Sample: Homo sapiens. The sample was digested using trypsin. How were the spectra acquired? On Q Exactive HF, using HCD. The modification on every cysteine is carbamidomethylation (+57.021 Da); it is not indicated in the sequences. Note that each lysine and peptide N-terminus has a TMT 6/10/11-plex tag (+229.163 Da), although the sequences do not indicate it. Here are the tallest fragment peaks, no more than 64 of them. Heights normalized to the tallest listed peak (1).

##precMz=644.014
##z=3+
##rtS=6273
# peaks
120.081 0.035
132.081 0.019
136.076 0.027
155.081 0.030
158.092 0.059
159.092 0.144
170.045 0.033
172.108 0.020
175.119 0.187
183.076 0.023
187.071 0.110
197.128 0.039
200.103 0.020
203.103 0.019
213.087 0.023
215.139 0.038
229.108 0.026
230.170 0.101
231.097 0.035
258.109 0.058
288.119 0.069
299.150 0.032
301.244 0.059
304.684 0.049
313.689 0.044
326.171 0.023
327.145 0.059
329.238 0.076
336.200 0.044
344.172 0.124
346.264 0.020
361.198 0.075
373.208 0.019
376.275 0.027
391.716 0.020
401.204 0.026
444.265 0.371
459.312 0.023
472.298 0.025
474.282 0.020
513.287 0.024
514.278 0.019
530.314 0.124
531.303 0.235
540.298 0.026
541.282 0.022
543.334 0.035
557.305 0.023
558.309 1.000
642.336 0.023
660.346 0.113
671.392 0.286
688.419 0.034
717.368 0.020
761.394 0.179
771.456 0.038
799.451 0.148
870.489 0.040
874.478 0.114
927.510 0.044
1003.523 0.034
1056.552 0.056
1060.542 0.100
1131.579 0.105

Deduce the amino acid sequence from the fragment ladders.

Precursor m/z = 644.014, charge = 3+, neutral mass = 1929.020 Da.

The y ladder begins at 19.018 (water plus a proton) and is read from the C-terminus:
y1 175.119: +156.101 = R
y2 361.198: +186.079 = W
y3 474.282: +113.084 = L/I
y4 531.303: +57.021 = G
y5 660.346: +129.043 = E
y6 761.394: +101.048 = T
y7 874.478: +113.084 = L/I
y8 1003.523: +129.045 = E
y9 1060.542: +57.019 = G
y10 1131.579: +71.037 = A
Last y ion to MH+: 798.45 = an unread stretch

b ladder (N-terminus first), start = proton (1.007):
b1 329.238: +328.231 = V with the terminal +229.16
b2 444.265: +115.027 = D
b3 558.309: +114.044 = N
b4 671.392: +113.083 = L/I
b5 799.451: +128.059 = Q
b6 870.489: +71.038 = A
b7 927.510: +57.021 = G
b8 1056.552: +129.042 = E

Answer: the peptide is VDNIQAGELTEGIWR, with calculated mass 1929.016 Da. The ladders do not distinguish L from I.

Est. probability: 0.99
Annotation: y1-NH3 (158.092); imm W (159.092); int QA-CO (172.108); y1 (175.119); int GE (187.071); int LT-H2O (197.128); int QA (200.103); int TE-CO (203.103); int TE-H2O (213.087); int LT (215.139); intact tag (230.170); int TE (231.097); int AGE (258.109); int TEG (288.119); a1 (301.244); b1 (329.238); y2-NH3 (344.172); y2 (361.198); int GELT (401.204); b2 (444.265); y3 (474.282); y4-NH3 (514.278); a3 (530.314); y4 (531.303); b3-H2O (540.298); b3-NH3 (541.282); b3 (558.309); y5-H2O (642.336); y5 (660.346); b4 (671.392); y6 (761.394); a5 (771.456); b5 (799.451); b6 (870.489); y7 (874.478); b7 (927.510); y8 (1003.523); b8 (1056.552); y9 (1060.542); y10 (1131.579)